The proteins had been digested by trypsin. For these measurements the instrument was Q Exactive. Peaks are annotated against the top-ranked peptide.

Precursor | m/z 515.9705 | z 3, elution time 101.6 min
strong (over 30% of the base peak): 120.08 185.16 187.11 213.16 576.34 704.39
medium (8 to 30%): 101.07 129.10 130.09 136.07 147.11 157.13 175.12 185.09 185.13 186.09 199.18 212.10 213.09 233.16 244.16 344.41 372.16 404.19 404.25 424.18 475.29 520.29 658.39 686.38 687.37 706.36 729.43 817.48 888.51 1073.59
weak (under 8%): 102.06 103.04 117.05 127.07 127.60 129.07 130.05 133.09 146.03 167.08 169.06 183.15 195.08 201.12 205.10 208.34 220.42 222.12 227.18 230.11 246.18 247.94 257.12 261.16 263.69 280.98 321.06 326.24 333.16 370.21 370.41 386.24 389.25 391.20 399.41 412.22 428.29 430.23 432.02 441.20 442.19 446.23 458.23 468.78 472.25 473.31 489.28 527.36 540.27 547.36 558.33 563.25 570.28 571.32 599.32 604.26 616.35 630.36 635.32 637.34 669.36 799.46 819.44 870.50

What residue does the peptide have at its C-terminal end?
Lysine [K].

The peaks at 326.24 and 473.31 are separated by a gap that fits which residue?
Here the gap is 147.07, a match for phenylalanine (F) with its residue mass of 147.07.

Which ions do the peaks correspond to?
147.11 (y1) | 246.18 (y2) | 404.25 (y4) | 475.29 (y5) | 576.34 (y6) | 704.39 (y7) | 817.48 (y8) | 888.51 (y9) | 1073.59 (y11) | 213.16 (b2) | 326.24 (b3) | 473.31 (b4) | 658.39 (b6) | 729.43 (b7) | 129.10 (y1-H2O) | 130.09 (y1-NH3) | 386.24 (y4-H2O) | 558.33 (y6-H2O) | 686.38 (y7-H2O) | 687.37 (y7-NH3) | 799.46 (y8-H2O) | 870.50 (y9-H2O) | 185.16 (a2) | 129.07 (internal-AG) | 157.13 (internal-AI-CO) | 185.13 (internal-AI) | 186.09 (internal-GQ) | 199.18 (internal-LL-CO) | 201.12 (internal-TV) | 205.10 (internal-FG) | 212.10 (internal-QT-H2O) | 227.18 (internal-LL) | 230.11 (internal-QT) | 233.16 (internal-LF-CO) | 257.12 (internal-GQA) | 261.16 (internal-LF) | 333.16 (internal-FGQ) | 370.21 (internal-GQAI) | 404.19 (internal-FGQA) | 446.23 (internal-LFGQ) | 101.07 (immonium Q) | 120.08 (immonium F)

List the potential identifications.
VLLFGQAIQTAGTVK
Reliability: firm, 99%

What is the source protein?
Peptide chain release factor 3 (prfC, P0A7I6, Escherichia coli), residues 33 to 47.